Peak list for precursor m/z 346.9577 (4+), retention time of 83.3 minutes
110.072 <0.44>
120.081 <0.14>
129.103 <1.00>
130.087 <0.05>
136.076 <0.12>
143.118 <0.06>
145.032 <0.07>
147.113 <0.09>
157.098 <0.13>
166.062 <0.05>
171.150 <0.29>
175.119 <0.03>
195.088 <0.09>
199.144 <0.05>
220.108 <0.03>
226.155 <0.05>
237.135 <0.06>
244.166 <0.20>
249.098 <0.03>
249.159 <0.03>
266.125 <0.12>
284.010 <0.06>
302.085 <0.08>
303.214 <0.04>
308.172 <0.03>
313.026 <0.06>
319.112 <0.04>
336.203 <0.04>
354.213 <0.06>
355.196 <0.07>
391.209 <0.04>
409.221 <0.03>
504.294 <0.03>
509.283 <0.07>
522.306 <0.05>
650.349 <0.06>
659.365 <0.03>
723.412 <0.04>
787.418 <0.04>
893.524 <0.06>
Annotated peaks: y1+ +K at 147.113, y2+ +P at 244.166, y4+ +HQ at 509.283, y6+ +TL at 723.412, y8+ +GL at 893.524, b2+ +GV at 157.098, y1-NH3+ at 130.087, y2-H2O+ at 226.155, y3-H2O+ at 354.213, y3-NH3+ at 355.196, a2+ at 129.103, int. VV-CO at 171.150, int. HG at 195.088, int. VV at 199.144, int. VH at 237.135, int. HQ at 266.125, int. HGL at 308.172, int. VVH at 336.203, int. HGLT at 409.221, H immonium at 110.072
Best hit: GVVVHGLTLHQPK - 99%
Modified residues: none
Mass error: +2.2 ppm
Explained intensity: 73%
Cleavages seen: 6 of 12
From protein: Kinesin-like protein KIF18A (KIF18A, Q8NI77)
Residues: 186-198
Organism: Homo sapiens
Precursor neutral mass: 1383.802 Da
Residues the ladder does not order: G1-V2, V3-H5, G6-L7, T8-L9, H10-Q11

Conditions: The sample originates from Homo sapiens. The sample: strain: HEK293T; material: cells; method: Q Exactive, data-dependent MS/MS. The sample was digested using trypsin. How were the ions fragmented? By HCD.